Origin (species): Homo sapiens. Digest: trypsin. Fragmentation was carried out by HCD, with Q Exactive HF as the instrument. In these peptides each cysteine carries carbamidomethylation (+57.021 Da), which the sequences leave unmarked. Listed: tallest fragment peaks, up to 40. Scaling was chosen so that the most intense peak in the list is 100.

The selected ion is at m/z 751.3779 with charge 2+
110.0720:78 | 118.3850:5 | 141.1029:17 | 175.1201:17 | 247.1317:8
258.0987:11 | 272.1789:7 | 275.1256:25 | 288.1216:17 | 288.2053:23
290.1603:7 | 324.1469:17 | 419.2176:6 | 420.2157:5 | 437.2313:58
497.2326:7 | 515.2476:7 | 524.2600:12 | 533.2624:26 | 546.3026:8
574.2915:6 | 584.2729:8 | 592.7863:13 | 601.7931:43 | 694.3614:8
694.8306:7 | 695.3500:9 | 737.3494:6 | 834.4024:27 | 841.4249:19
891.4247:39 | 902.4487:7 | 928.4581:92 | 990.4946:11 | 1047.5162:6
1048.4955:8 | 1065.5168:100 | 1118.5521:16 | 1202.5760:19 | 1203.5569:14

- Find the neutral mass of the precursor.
  1500.741 Da, found by subtracting 1.00728 from the m/z and multiplying the difference by 2.

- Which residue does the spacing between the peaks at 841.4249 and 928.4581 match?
  The gap comes to 87.0332. The residue that fits is serine (S), residue mass 87.0320.

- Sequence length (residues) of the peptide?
  Residues: 11.

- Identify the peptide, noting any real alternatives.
  IWHHSFYNELR 99%

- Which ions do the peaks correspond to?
  y8 = 1065.5168, y7 = 928.4581, immonium H = 110.0720, b3 = 437.2313, y9 2+ = 601.7931, y8 2+ = 533.2624, internal-HH = 275.1256, y2 = 288.2053, y9 = 1202.5760, y6 = 841.4249, internal-WH = 324.1469, y1 = 175.1201, y9-H2O 2+ = 592.7863, y8-H2O 2+ = 524.2600, internal-HH-CO = 247.1317, y8-NH3 = 1048.4955, y5 = 694.3614, a2 = 272.1789, y10 2+ = 694.8306, b3-H2O = 419.2176, b4 = 574.2915, y8-H2O = 1047.5162

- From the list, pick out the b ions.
  b3 and b4.